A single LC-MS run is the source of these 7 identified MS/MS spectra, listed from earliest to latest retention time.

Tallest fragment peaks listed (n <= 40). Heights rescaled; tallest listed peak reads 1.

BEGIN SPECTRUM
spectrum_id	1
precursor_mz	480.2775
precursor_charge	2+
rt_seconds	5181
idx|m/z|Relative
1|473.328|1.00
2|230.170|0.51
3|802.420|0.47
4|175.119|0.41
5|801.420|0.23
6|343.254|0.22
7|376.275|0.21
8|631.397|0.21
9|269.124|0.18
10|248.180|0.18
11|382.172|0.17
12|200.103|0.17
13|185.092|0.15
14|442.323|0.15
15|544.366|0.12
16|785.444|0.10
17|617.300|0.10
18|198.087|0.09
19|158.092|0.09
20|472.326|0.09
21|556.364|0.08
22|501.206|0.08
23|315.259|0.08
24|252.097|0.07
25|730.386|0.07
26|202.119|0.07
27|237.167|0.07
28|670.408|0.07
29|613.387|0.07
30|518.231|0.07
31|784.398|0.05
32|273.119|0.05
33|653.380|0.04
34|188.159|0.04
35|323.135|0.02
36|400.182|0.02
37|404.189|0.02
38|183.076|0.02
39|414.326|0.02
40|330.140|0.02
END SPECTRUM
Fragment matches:
y1	175.12
y4	404.19
y5	518.23
y6	617.30
b1	343.25
b2	442.32
b3	556.36
b4	613.39
b5	670.41
y1-NH3	158.09
y2-NH3	273.12
y3-NH3	330.14
y5-NH3	501.21
b5-NH3	653.38
a1	315.26
a2	414.33
whole tag	230.17
Rank 1: [TMT6plex]-LVNGGDR, confident
Modified residues: a TMT 6/10/11-plex tag on the N-terminus
Error: +0.6 ppm
Bonds covered: 6 of 6
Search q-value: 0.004
Protein: Scavenger receptor cysteine-rich domain-containing protein DMBT1 (DMBT1, Q9UGM3)

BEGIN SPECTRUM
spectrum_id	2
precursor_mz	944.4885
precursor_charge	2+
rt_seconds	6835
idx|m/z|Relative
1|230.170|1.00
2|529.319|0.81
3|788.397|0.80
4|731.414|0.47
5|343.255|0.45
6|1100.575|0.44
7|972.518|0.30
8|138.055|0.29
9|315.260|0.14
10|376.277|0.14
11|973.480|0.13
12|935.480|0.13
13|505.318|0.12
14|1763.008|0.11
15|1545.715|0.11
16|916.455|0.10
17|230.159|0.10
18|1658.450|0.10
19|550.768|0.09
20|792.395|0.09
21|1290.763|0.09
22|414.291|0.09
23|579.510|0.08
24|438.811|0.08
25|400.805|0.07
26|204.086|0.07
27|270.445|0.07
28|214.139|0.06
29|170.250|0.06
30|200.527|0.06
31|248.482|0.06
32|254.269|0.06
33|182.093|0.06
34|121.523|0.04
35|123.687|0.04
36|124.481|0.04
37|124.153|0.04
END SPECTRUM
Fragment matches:
y1	376.28
y2	505.32
y4	731.41
y7	972.52
y9	1100.58
y14	1545.72
b1	343.26
b2	414.29
b3	529.32
b6	788.40
b8	916.46
b9	973.48
a1	315.26
precursor-H2O^2	935.48
whole tag	230.17
Rank 1: [TMT6plex]-LADSGDGAGPSPEEK[TMT6plex], confident
Modified residues: a TMT 6/10/11-plex tag on the N-terminus and a TMT 6/10/11-plex tag on K15
Error: -0.2 ppm
Bonds covered: 9 of 14
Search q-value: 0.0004
Protein: G-patch domain and KOW motifs-containing protein (GPKOW, Q92917)

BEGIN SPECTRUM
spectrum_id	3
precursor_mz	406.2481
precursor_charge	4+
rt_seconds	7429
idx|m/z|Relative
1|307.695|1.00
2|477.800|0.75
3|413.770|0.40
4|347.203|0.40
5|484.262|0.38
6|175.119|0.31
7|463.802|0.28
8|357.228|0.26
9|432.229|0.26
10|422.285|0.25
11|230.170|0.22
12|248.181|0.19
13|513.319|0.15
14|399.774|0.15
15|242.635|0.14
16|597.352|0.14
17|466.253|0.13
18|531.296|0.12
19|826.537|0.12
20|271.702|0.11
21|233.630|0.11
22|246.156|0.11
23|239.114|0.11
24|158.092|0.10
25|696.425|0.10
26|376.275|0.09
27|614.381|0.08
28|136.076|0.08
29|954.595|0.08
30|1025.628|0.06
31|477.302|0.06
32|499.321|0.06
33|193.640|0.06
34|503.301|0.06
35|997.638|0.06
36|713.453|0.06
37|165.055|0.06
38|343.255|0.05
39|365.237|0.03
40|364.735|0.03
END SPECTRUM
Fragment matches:
y1	175.12
y2	246.16
y3	347.20
y4	484.26
y4^2	242.64
y5	597.35
b1^2	193.64
b3	614.38
b3^2	307.70
b4	713.45
b4^2	357.23
b5	826.54
b5^2	413.77
b6	954.60
b6^2	477.80
b7	1025.63
b7^2	513.32
y1-NH3	158.09
y4-H2O	466.25
y4-H2O^2	233.63
b4-NH3	696.43
a7	997.64
HT internal	239.11
whole tag	230.17
Rank 1: [TMT6plex]-RLDVLQAIHTAR, confident
Modified residues: a TMT 6/10/11-plex tag on the N-terminus
Error: +0.4 ppm
Bonds covered: 10 of 11
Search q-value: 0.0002
Protein: Peroxisome assembly protein 26 (PEX26, Q7Z412)

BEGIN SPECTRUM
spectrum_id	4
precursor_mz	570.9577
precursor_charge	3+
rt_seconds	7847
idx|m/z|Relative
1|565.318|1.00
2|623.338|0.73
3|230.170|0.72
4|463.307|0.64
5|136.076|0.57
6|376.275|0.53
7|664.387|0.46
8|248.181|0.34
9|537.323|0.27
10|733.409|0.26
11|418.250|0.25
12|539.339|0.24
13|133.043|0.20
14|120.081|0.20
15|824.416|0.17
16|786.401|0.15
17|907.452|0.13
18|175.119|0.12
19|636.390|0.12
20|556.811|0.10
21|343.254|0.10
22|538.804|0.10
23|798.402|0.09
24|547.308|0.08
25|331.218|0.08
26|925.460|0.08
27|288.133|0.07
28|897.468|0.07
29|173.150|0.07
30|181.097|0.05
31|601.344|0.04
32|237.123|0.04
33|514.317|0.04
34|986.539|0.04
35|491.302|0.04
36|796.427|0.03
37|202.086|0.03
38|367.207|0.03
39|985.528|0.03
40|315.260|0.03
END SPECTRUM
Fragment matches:
y1	376.28
y2	463.31
y3	623.34
y4	786.40
b1	331.22
b2	418.25
b3	565.32
b4	664.39
b5	824.42
b6	925.46
b3-H2O	547.31
b6-H2O	907.45
a3	537.32
a4	636.39
a5	796.43
a6	897.47
F immonium	120.08
C(cam) immonium	133.04
Y immonium	136.08
whole tag	230.17
Rank 1: [TMT6plex]-TSFVC[Carbamidomethyl]TYC[Carbamidomethyl]SK[TMT6plex], confident
Modified residues: a TMT 6/10/11-plex tag on the N-terminus, carbamidomethylation on C5, carbamidomethylation on C8 and a TMT 6/10/11-plex tag on K10
Error: -0.6 ppm
Bonds covered: 9 of 9
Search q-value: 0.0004
Protein: Vascular endothelial zinc finger 1 (VEZF1, Q14119)

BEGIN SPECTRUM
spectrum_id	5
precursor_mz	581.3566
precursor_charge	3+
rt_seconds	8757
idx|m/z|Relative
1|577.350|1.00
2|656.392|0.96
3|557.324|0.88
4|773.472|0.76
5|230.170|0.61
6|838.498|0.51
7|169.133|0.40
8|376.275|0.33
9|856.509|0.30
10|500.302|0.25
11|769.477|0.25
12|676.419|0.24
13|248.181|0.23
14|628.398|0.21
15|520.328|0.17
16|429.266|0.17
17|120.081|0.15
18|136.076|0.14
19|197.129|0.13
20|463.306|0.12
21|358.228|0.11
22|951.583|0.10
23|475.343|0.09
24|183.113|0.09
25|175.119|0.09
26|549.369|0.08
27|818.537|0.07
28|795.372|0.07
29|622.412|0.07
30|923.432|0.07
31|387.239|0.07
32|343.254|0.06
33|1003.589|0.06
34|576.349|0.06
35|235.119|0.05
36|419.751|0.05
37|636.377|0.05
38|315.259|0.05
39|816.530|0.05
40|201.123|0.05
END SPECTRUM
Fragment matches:
y1	376.28
y2	463.31
y3	520.33
y4	577.35
y5	676.42
y6	773.47
y6^2	387.24
b1	358.23
b2	429.27
b3	500.30
b4	557.32
b5	656.39
b6	769.48
b7	856.51
b7-H2O	838.50
b8-H2O	951.58
a5	628.40
PV-CO internal	169.13
IS-H2O internal	183.11
PV internal	197.13
IS internal	201.12
whole tag	230.17
Rank 1: [TMT6plex]-QAAGVISLPVGGSK[TMT6plex], confident
Modified residues: a TMT 6/10/11-plex tag on the N-terminus and a TMT 6/10/11-plex tag on K14
Error: -1.4 ppm
Bonds covered: 13 of 13
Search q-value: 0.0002
Protein: Putative RNA-binding protein 15B (RBM15B, Q8NDT2)

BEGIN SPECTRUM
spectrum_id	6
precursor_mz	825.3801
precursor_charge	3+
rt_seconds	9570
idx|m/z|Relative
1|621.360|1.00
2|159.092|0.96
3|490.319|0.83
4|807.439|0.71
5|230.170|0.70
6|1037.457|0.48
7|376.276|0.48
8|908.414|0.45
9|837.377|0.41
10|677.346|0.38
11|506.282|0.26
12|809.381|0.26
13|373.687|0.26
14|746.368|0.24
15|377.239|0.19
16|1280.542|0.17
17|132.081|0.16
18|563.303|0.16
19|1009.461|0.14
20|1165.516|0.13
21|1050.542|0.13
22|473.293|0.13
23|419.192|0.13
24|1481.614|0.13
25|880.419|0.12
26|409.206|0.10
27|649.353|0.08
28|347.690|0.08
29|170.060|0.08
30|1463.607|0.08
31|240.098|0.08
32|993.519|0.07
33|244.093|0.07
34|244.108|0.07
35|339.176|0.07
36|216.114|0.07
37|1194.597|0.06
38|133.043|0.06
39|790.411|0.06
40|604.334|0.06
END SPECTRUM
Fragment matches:
y1	376.28
y2	490.32
y3	621.36
y4	807.44
y5	993.52
y6	1050.54
y8	1194.60
b1	377.24
b2	506.28
b3	563.30
b4	677.35
b5	837.38
b6	908.41
b7	1037.46
b8	1165.52
b9	1280.54
b12	1481.61
y2-NH3	473.29
y3-NH3	604.33
y4-NH3	790.41
b12-H2O	1463.61
a4	649.35
a5	809.38
a6	880.42
a7	1009.46
GW-CO internal	216.11
QD internal	244.09
GW internal	244.11
C(cam) immonium	133.04
W immonium	159.09
whole tag	230.17
Rank 1: [TMT6plex]-FEGNC[Carbamidomethyl]AEQDGSGWWMNK[TMT6plex], confident
Modified residues: a TMT 6/10/11-plex tag on the N-terminus, carbamidomethylation on C5 and a TMT 6/10/11-plex tag on K17
Error: -0.5 ppm
Bonds covered: 15 of 16
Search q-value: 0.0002
Protein: Fibrinogen gamma chain (FGG, P02679)

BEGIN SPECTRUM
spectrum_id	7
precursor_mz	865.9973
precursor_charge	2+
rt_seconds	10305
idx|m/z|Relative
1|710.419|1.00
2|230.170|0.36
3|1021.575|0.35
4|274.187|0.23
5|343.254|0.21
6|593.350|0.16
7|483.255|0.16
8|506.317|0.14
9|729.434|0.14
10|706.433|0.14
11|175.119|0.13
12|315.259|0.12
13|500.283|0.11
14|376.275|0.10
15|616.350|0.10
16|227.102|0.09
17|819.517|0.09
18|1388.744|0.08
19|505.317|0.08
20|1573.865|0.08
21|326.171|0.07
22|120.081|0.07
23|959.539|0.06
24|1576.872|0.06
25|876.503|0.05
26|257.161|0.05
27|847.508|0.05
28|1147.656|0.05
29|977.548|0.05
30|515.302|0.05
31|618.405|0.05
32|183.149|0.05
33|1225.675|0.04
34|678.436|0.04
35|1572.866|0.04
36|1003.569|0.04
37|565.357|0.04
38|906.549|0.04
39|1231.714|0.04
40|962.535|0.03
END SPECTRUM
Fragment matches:
y1	175.12
y2	274.19
y4	500.28
y6	710.42
y11	1225.68
y12	1388.74
b1	343.25
b2	506.32
b3	593.35
b4	706.43
b5	819.52
b6	906.55
b7	1021.58
b9	1231.71
y2-NH3	257.16
y4-NH3	483.26
b7-H2O	1003.57
a1	315.26
a3	565.36
a4	678.44
PE internal	227.10
DPI internal	326.17
whole tag	230.17
Rank 1: [TMT6plex]-LYSLLSDPIPEVR, confident
Modified residues: a TMT 6/10/11-plex tag on the N-terminus
Error: -1.0 ppm
Bonds covered: 10 of 12
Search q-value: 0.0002
Protein: Regulatory-associated protein of mTOR (RPTOR, Q8N122)

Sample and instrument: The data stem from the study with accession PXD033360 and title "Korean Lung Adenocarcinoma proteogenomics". In terms of species, the sample is from Homo sapiens. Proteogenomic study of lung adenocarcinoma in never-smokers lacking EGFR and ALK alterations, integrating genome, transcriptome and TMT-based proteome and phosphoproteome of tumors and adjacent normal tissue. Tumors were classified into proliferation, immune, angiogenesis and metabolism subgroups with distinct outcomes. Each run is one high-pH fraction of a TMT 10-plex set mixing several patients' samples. Experimental condition: material: lung tissue; clinical group: never-smoker lung adenocarcinoma without EGFR or ALK alteration; extract: tryptic peptides, high-pH reversed-phase fraction, global proteome; fraction: 16. Digest: trypsin. The fragmentation method was HCD, and the measurements were made on Q Exactive.